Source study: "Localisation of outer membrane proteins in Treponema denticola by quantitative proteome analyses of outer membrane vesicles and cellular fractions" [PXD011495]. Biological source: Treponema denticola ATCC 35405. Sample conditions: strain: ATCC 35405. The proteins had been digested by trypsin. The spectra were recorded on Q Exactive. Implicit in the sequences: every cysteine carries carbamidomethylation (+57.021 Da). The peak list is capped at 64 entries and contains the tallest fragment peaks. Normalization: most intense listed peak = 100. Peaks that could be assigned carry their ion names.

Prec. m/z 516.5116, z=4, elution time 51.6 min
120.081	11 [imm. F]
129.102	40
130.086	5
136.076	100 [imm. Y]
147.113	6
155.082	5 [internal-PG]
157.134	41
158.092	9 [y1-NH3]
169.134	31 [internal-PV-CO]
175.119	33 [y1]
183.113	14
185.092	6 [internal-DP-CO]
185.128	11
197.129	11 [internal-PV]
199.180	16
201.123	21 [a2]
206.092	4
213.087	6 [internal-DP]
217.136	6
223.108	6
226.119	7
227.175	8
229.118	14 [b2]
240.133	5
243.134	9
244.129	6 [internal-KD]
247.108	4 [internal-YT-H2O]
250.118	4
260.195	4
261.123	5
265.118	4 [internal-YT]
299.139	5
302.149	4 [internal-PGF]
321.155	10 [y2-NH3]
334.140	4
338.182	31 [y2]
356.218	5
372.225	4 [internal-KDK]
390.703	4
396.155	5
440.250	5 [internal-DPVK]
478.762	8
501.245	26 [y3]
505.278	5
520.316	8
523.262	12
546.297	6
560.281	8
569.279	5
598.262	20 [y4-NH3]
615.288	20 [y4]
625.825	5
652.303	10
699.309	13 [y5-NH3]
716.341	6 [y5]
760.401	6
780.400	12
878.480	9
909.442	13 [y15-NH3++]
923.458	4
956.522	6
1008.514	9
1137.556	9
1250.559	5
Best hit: IDPVKDKPGFSYTNYYR
P(correct): 0.90
Mods: none; Error: +0.6 ppm; Share of listed intensity explained: 55%; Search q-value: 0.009; Protein: Peptide ABC transporter, peptide-binding protein OppA (oppA, Q73NT1); Protein's organism: Treponema denticola; Observed mass: 2062.017 Da; Order not fixed by the main ion series: I1-D2, P3-Y12
Probably co-isolated: AIIIEVEKEGQYR [z=3] - b2 (185.128), y4 (523.262), y5 (652.303), y6 (780.400), y8 (1008.514), y9 (1137.556)